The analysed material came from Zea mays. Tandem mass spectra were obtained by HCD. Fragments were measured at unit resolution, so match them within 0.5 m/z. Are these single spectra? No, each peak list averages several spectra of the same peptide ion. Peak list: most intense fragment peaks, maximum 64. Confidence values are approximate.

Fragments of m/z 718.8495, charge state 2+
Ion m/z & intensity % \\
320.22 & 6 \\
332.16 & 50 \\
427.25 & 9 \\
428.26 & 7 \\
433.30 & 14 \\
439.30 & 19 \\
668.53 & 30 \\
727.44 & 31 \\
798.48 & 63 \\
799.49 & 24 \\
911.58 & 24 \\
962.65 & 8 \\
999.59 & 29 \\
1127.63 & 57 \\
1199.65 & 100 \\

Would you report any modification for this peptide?
No, none.

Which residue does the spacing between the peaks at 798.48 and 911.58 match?
Between the peaks lies a gap of 113.10, matching leucine or isoleucine (L/I), for which the residue mass is 113.08.

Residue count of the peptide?
It has 14 residues.

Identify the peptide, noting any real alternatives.
1) THAESIAFFGGGSR [high]

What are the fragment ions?
ion	m/z
y5	433.30
b4	439.30
y13++	668.53
y7	727.44
y8	798.48
y8 isotope	799.49
y9	911.58
y11	1127.63

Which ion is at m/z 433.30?
m/z 433.30 is y5: the last 5 residues (GGGSR), charge 1+.

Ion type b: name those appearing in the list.
b4.

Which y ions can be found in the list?
y5, y7, y8, y9, y11 and y13.